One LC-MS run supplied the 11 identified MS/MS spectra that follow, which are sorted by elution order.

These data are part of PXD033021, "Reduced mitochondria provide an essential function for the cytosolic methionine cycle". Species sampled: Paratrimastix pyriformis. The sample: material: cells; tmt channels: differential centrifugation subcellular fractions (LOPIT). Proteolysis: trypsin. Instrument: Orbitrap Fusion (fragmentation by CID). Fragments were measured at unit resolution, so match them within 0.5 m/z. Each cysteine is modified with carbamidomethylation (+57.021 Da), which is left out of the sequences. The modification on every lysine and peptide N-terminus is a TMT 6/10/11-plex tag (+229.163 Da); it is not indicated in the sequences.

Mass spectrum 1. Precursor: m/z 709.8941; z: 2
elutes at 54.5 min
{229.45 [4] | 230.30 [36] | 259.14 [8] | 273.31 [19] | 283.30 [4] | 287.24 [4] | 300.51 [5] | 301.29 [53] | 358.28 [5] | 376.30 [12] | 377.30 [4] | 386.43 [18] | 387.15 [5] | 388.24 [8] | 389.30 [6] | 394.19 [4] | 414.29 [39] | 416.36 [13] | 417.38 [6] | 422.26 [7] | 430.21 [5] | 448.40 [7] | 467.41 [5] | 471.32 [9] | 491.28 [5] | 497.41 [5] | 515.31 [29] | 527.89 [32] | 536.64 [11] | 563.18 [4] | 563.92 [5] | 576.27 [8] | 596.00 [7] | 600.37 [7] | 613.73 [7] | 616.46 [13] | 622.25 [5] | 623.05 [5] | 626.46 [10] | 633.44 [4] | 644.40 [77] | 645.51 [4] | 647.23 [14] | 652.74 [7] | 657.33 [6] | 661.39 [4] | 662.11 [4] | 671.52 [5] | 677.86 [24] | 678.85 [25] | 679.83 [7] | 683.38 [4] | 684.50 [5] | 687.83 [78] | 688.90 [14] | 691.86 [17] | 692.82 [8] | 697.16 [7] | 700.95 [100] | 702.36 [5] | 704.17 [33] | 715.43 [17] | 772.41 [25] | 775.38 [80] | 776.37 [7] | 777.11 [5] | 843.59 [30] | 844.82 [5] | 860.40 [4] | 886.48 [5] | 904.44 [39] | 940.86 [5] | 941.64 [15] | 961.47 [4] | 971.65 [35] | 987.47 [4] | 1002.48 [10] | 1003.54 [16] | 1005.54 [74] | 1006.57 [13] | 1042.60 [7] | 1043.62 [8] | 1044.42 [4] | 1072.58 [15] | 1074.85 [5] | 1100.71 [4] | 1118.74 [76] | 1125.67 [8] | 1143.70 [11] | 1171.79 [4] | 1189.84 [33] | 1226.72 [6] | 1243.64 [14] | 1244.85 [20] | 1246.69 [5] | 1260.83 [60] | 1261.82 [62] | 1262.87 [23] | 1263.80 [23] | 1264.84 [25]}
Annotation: y2-NH3 259.14, a1 273.31, b1 301.29, a2 386.43, y8++ 388.24, b2 414.29, y4-H2O 430.21, y4 448.40, b3-H2O 497.41, b3 515.31, y5 576.27, a4 616.46, b4-H2O 626.46, b4 644.40, b4 13C 645.51, y6 647.23, p-H2O++ 700.95, b5 715.43, b6 772.41, y8 775.38, y8 13C 776.37, b7 843.59, y9-H2O 886.48, y9 904.44, b8 971.65, y10-H2O 987.47, y10 1005.54, y10 13C 1006.57, b9 1072.58, y11 1118.74, b10-H2O 1125.67, b10 1143.70, b11-H2O 1226.72
Proposed peptide: ALTEAGAQTATR
Reliability: 99%
Modifications: only the fixed ones
Residues whose order the peaks leave open: T11-R12

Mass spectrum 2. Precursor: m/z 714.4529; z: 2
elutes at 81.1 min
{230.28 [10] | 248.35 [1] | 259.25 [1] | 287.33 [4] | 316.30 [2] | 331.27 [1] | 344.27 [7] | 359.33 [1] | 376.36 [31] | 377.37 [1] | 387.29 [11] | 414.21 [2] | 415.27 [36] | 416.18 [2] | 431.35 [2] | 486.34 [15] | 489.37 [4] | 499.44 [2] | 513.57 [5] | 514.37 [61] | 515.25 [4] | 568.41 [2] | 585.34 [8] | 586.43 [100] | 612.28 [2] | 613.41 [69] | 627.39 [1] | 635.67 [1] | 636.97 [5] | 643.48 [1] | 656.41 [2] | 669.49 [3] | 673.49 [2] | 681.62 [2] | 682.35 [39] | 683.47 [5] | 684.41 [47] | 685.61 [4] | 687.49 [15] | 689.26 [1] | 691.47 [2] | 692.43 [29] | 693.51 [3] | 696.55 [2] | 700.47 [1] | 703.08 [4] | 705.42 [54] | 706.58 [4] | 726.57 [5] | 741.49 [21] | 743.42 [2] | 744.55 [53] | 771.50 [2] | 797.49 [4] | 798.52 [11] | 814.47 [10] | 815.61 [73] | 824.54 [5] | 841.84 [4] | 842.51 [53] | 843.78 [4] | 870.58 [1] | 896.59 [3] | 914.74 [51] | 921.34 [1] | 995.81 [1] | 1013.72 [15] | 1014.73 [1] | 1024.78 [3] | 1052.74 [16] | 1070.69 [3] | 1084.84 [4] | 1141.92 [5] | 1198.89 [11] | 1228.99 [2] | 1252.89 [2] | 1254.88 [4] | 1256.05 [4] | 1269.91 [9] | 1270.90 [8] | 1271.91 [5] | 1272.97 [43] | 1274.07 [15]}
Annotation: b1 287.33, a2 316.30, b2 344.27, y1 376.36, y1 13C 377.37, a3 387.29, b3 415.27, b3 13C 416.18, a4 486.34, y2 489.37, b4 514.37, b4 13C 515.25, a5 585.34, y3 586.43, b5 613.41, a6 656.41, y4-H2O 669.49, b6 684.41, b6 13C 685.61, y4 687.49, p-H2O++ 705.42, y5-H2O 726.57, b7 741.49, y5 744.55, y6-H2O 797.49, y6-NH3 798.52, a8 814.47, y6 815.61, b8-H2O 824.54, b8 842.51, y7-H2O 896.59, y7 914.74, y8 1013.72, y8 13C 1014.73, a10 1024.78, b10 1052.74, y9 1084.84
Proposed peptide: GGAVVAGTPLK
Reliability: 99%
Modifications: only the fixed ones
Residues whose order the peaks leave open: none

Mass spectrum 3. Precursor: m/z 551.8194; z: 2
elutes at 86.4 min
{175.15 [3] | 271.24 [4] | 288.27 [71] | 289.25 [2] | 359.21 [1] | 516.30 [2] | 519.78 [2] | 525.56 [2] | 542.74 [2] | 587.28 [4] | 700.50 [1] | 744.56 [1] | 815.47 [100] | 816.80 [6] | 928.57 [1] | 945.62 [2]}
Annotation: y1 175.15, y2-NH3 271.24, y2 288.27, b1 359.21, b3 587.28, b4 700.50, b5 815.47, b6 928.57
Proposed peptide: EVELDLR
Reliability: 98%
Modifications: only the fixed ones
Residues whose order the peaks leave open: V2-E3

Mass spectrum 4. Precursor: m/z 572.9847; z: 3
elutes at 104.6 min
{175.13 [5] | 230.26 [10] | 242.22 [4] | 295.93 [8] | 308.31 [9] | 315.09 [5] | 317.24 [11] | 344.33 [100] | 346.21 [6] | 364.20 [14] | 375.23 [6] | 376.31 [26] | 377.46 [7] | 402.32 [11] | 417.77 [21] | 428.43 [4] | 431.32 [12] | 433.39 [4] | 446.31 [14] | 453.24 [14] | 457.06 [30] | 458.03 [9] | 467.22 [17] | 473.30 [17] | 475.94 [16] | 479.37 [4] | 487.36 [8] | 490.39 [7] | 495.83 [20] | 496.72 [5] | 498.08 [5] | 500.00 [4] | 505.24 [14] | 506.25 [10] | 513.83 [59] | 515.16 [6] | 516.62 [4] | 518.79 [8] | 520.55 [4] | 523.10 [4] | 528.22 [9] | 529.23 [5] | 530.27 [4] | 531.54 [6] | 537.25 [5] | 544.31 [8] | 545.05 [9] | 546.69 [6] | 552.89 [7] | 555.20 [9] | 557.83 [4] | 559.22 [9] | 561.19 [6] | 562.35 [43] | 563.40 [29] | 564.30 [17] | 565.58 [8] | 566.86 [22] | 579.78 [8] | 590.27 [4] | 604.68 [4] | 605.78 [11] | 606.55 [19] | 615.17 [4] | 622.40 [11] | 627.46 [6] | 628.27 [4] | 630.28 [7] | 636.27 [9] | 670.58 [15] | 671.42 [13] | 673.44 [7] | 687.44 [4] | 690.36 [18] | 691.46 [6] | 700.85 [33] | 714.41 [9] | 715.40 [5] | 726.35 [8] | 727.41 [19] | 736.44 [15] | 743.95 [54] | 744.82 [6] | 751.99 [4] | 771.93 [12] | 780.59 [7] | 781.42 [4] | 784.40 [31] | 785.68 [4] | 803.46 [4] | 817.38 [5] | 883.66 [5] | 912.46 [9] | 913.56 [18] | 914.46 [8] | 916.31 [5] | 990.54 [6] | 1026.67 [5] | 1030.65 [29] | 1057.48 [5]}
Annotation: y1 175.13, y3 317.24, b3++ 344.33, y7++ 364.20, b4++ 417.77, y4 446.31, b5++ 467.22, b6++ 495.83, y5 559.22, y6 630.28, b9++ 636.27, b3 687.44, b10++ 700.85, y7 727.41, b11++ 736.44, b12++ 771.93, y8 784.40, y9 883.66, b6 990.54, y10 1030.65
Proposed peptide: RWDFVGPALEAAR
Reliability: 99%
Modifications: only the fixed ones
Residues whose order the peaks leave open: R1-D3

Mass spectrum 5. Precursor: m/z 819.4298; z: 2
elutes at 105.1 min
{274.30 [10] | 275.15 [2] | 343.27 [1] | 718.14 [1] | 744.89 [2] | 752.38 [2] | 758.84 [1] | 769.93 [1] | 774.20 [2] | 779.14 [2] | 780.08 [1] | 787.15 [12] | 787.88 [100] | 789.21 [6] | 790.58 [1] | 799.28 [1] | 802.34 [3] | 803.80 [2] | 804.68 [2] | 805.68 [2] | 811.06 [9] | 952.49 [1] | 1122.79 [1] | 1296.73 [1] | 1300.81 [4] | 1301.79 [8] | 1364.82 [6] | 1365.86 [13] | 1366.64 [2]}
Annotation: y2 274.30, b11 1364.82
Proposed peptide: LFNAEM[Oxidation]GLGADVR
Reliability: 90%
Modifications: oxidation on M6
Residues whose order the peaks leave open: L1-D11, V12-R13

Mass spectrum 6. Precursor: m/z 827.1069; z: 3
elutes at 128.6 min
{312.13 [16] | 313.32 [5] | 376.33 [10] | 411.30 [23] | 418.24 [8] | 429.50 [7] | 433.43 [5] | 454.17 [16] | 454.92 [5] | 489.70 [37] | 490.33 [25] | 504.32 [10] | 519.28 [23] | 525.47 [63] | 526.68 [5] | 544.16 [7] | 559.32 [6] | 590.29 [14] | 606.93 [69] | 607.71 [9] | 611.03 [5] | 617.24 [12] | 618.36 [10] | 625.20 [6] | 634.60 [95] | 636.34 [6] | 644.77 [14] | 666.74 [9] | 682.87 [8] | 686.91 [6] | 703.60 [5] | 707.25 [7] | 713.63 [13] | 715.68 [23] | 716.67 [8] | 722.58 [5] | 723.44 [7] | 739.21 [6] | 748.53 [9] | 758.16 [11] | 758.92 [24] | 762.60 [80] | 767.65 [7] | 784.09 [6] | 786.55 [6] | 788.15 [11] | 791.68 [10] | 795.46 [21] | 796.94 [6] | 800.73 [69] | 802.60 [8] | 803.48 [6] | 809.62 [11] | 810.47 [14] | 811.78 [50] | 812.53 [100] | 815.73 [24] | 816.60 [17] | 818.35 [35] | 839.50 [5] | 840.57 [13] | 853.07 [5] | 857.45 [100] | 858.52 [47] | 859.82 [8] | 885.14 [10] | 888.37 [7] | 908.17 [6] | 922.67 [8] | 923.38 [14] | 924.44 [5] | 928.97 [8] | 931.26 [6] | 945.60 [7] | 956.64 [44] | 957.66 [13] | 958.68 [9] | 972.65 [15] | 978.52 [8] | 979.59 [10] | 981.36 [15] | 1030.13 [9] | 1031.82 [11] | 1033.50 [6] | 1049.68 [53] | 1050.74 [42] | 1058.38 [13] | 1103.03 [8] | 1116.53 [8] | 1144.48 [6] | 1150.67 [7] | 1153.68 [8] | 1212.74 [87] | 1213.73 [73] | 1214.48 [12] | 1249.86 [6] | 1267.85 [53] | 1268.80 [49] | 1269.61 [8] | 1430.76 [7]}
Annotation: y4 418.24, y9++ 429.50, b3 559.32, y6 590.29, b9++ 606.93, y13++ 634.60, y7 703.60, b12++ 762.60, y8 800.73, b13++ 811.78, y17++ 815.73, y9-H2O 839.50, b14++ or y9-NH3 840.57, y9 857.45, y9 13C 858.52, b16++ 945.60, y10 956.64, y10 13C 957.66, b7 978.52, b17++ 981.36, b18++ 1031.82, b8 1049.68, b8 13C 1050.74, b19-H2O++ 1058.38, b20++ 1103.03, b9 1212.74, b9 13C 1213.73, y13 1267.85, y13 13C 1268.80, y14 1430.76
Proposed peptide: LSEQYGAAYPDVVGPLATAATR
Reliability: 99%
Modifications: only the fixed ones
Residues whose order the peaks leave open: L1-E3, Q4-Y5, G6-A7, P10-V12, T21-R22

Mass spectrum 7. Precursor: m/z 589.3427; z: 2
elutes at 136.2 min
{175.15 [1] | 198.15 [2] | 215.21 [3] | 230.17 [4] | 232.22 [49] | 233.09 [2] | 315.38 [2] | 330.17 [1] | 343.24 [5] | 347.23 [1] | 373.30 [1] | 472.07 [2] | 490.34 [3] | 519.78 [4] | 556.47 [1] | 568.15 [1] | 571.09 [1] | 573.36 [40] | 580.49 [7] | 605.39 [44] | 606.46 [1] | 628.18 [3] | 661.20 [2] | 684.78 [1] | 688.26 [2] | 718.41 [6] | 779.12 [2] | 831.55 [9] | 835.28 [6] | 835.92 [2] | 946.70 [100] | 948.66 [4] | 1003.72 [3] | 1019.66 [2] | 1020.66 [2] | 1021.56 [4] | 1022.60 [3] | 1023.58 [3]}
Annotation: y1 175.15, y2-NH3 215.21, y2 232.22, a1 315.38, b1 343.24, y3 347.23, b2 490.34, y5 573.36, p-H2O++ 580.49, b3 605.39, b3 13C 606.46, b4 718.41, b5 831.55, b6 946.70, b7 1003.72
Proposed peptide: LFDLLDGR
Reliability: 99%
Modifications: only the fixed ones
Residues whose order the peaks leave open: none

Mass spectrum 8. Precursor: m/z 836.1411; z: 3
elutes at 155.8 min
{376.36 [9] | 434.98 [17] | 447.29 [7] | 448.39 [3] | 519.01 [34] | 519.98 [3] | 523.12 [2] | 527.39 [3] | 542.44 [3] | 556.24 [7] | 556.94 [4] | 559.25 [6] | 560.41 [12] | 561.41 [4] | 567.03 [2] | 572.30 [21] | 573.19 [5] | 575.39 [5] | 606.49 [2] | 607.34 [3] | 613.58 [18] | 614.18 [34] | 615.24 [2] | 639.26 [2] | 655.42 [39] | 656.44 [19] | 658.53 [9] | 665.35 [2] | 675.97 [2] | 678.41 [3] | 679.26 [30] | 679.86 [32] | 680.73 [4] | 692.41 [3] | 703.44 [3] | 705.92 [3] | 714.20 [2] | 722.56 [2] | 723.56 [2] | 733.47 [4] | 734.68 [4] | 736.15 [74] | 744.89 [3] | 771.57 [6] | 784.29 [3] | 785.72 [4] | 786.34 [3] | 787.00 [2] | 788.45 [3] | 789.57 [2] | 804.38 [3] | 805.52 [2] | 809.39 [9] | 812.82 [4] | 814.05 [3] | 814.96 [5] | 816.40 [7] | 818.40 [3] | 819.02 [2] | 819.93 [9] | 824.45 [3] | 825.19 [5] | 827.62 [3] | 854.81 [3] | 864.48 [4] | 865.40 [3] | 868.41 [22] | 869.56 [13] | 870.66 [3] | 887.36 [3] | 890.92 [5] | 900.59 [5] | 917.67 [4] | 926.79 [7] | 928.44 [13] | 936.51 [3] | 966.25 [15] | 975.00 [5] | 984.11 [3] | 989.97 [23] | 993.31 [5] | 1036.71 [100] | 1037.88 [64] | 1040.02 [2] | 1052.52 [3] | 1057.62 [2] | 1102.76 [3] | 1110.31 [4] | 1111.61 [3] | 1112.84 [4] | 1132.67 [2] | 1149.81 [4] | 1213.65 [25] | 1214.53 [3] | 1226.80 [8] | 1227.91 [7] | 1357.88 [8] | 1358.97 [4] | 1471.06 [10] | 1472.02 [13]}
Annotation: y7++ 434.98, y9++ 519.01, b3 527.39, y4 559.25, b9++ 614.18, b4 655.42, b4 13C 656.44, y5 658.53, b10++ 679.86, b11++ 736.15, y6 771.57, b13++ 819.93, y7 or b14++ 868.41, y16++ 926.79, y9 1036.71, y9 13C 1037.88, y10 1149.81, b9 1226.80, b9 13C 1227.91, b10 1357.88, b10 13C 1358.97, b11 1471.06
Proposed peptide: ALLQPPYVDMLPAPLVQQQR
Reliability: 99%
Modifications: only the fixed ones
Residues whose order the peaks leave open: A1-L3, P5-D9, P12-A13, Q17-R20

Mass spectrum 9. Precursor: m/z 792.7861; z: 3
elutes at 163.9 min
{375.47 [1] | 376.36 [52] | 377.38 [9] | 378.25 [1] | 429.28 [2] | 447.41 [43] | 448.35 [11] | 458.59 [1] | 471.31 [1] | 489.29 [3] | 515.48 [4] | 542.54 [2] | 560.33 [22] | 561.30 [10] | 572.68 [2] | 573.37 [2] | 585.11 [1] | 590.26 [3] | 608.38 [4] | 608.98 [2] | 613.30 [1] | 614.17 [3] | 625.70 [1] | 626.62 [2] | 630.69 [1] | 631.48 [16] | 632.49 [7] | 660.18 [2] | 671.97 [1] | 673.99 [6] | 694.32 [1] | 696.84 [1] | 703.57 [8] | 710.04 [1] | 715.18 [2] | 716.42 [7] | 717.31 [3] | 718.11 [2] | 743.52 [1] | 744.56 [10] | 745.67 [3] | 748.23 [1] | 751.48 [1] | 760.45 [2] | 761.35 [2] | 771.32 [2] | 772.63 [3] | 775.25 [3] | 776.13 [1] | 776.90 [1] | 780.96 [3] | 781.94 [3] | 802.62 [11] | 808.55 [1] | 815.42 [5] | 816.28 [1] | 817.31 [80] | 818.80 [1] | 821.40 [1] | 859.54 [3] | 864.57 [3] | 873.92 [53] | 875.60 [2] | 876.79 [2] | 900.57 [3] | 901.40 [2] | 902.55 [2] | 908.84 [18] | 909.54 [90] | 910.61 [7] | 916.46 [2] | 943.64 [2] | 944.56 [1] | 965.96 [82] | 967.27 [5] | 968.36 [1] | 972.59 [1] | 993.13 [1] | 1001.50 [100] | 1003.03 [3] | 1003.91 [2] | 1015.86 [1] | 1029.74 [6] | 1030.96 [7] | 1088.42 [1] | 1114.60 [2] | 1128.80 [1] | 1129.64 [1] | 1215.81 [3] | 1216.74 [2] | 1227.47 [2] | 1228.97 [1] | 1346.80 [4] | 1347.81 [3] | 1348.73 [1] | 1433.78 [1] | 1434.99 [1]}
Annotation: y1 376.36, y1 13C 377.38, y2 447.41, y2 13C 448.35, b2 489.29, y3 560.33, y3 13C 561.30, b3 590.26, y4 631.48, y4 13C 632.49, b11++ 673.99, b4 703.57, y5 744.56, y5 13C 745.67, b13-H2O++ 772.63, b5 802.62, b14++ 817.31, b6 859.54, b15-H2O++ 864.57, b15++ 873.92, b16++ 908.84, b17++ 965.96, b18++ 1001.50, b8 1029.74, b11 1346.80
Proposed peptide: CVTIVGGIDAMSQALALAK
Reliability: 99%
Modifications: only the fixed ones
Residues whose order the peaks leave open: C1-V2, G7-I8, D9-M11, S12-A14

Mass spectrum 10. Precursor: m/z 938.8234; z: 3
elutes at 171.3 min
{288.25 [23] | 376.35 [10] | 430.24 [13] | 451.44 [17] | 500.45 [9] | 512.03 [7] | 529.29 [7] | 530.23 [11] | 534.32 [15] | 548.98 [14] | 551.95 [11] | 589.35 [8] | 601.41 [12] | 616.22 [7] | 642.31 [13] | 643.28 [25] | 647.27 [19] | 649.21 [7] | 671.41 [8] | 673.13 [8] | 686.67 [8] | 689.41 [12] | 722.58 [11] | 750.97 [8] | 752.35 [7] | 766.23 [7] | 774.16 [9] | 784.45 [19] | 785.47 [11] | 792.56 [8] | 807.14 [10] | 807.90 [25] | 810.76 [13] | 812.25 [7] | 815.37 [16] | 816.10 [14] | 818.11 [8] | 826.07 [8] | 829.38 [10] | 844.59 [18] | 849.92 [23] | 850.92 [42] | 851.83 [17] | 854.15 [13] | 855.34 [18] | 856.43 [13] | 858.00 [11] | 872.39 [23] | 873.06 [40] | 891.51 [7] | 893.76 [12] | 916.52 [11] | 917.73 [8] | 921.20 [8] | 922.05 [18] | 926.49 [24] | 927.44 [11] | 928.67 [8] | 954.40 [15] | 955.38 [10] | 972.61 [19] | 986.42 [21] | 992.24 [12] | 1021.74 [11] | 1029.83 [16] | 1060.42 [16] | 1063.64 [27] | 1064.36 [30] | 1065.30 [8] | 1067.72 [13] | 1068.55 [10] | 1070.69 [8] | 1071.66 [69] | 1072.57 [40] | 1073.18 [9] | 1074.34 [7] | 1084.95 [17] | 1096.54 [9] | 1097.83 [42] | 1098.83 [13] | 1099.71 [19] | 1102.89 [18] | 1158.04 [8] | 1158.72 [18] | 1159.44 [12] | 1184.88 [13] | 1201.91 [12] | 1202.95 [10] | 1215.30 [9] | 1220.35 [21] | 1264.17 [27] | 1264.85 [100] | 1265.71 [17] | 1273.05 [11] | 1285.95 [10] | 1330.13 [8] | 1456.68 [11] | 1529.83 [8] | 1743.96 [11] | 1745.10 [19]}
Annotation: y2 288.25, b2 430.24, y4 500.45, b3 529.29, y9++ 534.32, y5 647.27, y13++ 766.23, y6 784.45, y6 13C 785.47, b6 844.59, y7 855.34, y15++ 872.39, y16++ or b16-H2O++ 922.05, b8 972.61, y19++ 1021.74, y9 1067.72, y9 13C 1068.55, b9 1071.66, b9 13C 1072.57, b20++ 1158.04, b22++ 1264.17, b13 1529.83, y15 1743.96
Proposed peptide: AEVLMAGAVPDMDAFLVAHFPDLR
Reliability: 99%
Modifications: only the fixed ones
Residues whose order the peaks leave open: A1-E2, L4-M5, G7-A8, P10-D11, M12-D13, A14-F15, L16-V17, P21-D22, L23-R24

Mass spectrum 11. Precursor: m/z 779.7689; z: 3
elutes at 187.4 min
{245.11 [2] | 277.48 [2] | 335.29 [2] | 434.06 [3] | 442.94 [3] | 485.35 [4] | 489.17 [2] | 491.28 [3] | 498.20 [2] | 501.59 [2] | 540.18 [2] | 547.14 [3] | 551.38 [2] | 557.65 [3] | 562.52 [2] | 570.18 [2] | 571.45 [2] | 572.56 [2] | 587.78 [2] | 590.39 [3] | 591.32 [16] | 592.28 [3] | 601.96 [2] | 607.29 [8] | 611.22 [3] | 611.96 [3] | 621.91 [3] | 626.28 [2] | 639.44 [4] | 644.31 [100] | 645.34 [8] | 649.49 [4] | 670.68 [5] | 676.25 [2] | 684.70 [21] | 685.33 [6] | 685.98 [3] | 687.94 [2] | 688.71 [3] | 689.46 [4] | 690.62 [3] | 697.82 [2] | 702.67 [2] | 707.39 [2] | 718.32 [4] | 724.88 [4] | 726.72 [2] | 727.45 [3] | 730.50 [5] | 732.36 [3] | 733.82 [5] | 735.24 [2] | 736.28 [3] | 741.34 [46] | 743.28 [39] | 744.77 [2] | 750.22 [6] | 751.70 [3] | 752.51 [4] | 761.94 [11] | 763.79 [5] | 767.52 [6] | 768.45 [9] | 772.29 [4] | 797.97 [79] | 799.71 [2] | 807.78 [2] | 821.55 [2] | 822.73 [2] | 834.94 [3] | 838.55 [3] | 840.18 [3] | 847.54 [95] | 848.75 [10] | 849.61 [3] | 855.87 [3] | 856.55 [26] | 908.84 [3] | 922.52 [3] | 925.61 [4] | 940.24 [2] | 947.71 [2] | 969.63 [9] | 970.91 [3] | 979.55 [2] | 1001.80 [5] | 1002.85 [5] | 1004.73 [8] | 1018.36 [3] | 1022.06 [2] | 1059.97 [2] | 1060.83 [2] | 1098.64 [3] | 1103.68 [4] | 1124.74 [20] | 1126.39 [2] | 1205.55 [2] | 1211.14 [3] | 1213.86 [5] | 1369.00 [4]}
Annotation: y2 335.29, b3 591.32, b3 13C 592.28, y10++ 607.29, y5 644.31, y5 13C 645.34, b10++ 684.70, b11++ 741.34, y6 743.28, b12++ 797.97, b13++ 847.54, y7 856.55, b6 922.52, y16++ 947.71, y8 969.63, b8 1124.74, y10 1213.86
Proposed peptide: TIFPSFSDPFLLVPLVCR
Reliability: 99%
Modifications: only the fixed ones
Residues whose order the peaks leave open: T1-I2, P4-F6, S7-D8, P9-F10, P14-V16, C17-R18